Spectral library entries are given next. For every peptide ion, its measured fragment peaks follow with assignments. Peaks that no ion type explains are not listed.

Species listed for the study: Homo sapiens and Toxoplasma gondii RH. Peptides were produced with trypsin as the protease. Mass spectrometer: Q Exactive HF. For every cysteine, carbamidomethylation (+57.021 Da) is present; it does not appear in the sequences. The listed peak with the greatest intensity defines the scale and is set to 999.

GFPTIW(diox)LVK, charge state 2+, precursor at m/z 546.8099
120.081	217 (imm F)
129.103	55 (y1-H2O)
130.087	32 (y1-NH3)
147.113	49 (y1)
171.113	38 (PT-CO internal)
177.103	146 (a2)
197.129	30 (TI-H2O internal)
199.108	42 (PT internal)
215.140	20 (TI internal)
246.182	25 (y2)
304.167	24 (IW(diox)-CO internal)
332.161	124 (IW(diox) internal)
359.267	22 (y3)
431.229	34 (W(diox)LV internal)
433.210	138 (TIW(diox) internal)
444.764	116 (y7 2+)
530.262	436 (PTIW(diox) internal)
560.308	111 (y4-NH3)
577.333	211 (y4)
643.346	236 (PTIW(diox)L internal)
690.419	386 (y5)
791.468	999 (y6)
888.519	514 (y7)
Posterior probability: 90%